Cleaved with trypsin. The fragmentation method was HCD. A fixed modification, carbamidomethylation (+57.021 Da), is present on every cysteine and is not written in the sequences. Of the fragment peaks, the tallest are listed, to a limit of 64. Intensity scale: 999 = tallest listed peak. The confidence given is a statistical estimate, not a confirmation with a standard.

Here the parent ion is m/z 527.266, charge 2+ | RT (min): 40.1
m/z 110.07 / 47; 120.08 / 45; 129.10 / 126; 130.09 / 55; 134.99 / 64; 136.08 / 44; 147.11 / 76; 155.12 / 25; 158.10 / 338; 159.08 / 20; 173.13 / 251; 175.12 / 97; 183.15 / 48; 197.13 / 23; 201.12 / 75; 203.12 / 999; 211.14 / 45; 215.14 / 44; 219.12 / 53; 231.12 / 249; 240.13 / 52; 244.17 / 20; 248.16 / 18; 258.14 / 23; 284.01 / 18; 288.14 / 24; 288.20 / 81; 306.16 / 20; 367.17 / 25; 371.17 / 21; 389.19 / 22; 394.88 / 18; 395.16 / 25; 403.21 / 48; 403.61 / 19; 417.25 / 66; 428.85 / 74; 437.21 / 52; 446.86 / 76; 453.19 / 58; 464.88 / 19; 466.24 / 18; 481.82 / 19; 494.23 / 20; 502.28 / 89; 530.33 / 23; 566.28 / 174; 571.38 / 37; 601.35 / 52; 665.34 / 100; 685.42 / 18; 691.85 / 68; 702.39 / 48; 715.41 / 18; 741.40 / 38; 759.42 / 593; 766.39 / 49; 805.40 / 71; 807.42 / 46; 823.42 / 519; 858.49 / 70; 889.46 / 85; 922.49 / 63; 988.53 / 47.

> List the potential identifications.
MVGTVIM(+15.99)MR
ID confidence: 90%
Also possible: MVGTVIMM(+15.99)R - 10%
Positional isomers that this scan does not fully resolve.

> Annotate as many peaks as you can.
175.12: y1, 306.16: y2, 453.19: y3, 566.28: y4, 665.34: y5, 766.39: y6, 823.42: y7, 922.49: y8, 231.12: b2, 288.14: b3, 502.28: y4-CH4SO, 601.35: y5-CH4SO, 702.39: y6-CH4SO, 759.42: y7-CH4SO, 805.40: y7-H2O, 403.21: y7-H2O++, 858.49: y8-CH4SO, 371.17: b4-H2O, 203.12: a2, 159.08: int. GT, 173.13: int. TV-CO, 201.12: int. TV, 240.13: int. VGT-H2O, 258.14: int. VGT

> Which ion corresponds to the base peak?
The peak at m/z 203.12 comes from a2, that is, the first 2 residues (MV), charge 1+, minus CO.

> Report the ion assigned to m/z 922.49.
That peak, m/z 922.49, is y8: the last 8 residues (VGTVIMMR), charge 1+.

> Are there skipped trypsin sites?
None were missed.